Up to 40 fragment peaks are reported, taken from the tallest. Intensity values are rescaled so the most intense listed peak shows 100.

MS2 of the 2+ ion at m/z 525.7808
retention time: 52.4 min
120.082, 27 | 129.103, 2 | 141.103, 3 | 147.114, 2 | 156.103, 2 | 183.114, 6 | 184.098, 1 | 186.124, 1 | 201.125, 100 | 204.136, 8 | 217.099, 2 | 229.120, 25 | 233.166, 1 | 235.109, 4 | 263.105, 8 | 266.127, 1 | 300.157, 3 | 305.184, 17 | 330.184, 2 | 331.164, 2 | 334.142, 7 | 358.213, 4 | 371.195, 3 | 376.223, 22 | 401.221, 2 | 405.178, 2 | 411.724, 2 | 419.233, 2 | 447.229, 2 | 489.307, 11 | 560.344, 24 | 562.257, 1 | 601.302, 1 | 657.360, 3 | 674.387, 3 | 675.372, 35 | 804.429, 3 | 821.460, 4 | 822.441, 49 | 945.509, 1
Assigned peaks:
120.08,Imm-F
129.10,y1-18
147.11,y1
186.12,y2-18
201.13,a2
204.14,y2
229.12,b2
235.11,int. FN[+0.9840]-28
263.11,int. FN[+0.9840]
300.16,int. N[+0.9840]AI
305.18,y3
334.14,int. FN[+0.9840]A
358.21,y4-18
371.20,int. N[+0.9840]AIA
376.22,y4
411.72,y8(2+)
447.23,int. LFN[+0.9840]A
489.31,y5
560.34,y6
562.26,b5
657.36,y7-18
675.37,y7
804.43,y8-18
822.44,y8
Possible identities:
1. DLFN[+0.9840]AIATGK [confident, 99%]
Modified residues: deamidation on N4 | Chemical formula: C47H75N11O16 | Calculated mass: 1049.5393 Da | Backbone bonds with an ion: 8 of 9 | Source protein: Catalase (CAT, P04040) | Position in protein: 264-273 | Measured neutral mass: 1049.547 Da

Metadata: The sample was obtained from Homo sapiens. Protease: trypsin. Fragmentation type: HCD.